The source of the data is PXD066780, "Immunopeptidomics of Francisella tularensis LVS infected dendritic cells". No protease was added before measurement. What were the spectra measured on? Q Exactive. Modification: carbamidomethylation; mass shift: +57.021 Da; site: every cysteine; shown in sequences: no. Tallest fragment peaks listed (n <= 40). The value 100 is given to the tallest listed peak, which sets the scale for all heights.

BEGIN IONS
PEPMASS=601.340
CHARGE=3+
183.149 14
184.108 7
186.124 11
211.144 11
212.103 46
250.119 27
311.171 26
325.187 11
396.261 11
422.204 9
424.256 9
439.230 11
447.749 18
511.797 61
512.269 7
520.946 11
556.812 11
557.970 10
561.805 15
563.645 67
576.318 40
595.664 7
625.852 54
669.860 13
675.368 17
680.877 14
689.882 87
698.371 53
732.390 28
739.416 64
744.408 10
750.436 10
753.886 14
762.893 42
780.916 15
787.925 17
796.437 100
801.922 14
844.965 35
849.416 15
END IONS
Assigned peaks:
511.797,y9^2+
576.318,y10^2+
625.852,y11^2+
689.882,y12^2+
739.416,y13^2+
796.437,y14^2+
844.965,y15^2+
563.645,y15^3+
211.144,b2
325.187,b3
424.256,b4
750.436,y6-NH3
680.877,y12-H2O^2+
787.925,y14-NH3^2+
183.149,a2
396.261,a4
595.664,precursor-NH3^3+
184.108,int. PN-CO
212.103,int. PN
311.171,int. PNV
439.230,int. PNVQ
Sequences that fit:
#1 LPNVQVEGPTPNRPRK [90%]
Formula: C78H132N26O23
Calculated monoisotopic mass: 1800.9959 Da
Bond coverage: 7 of 15
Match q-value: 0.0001
Taxon: Mus musculus
Order not fixed by the main ion series: G8-K16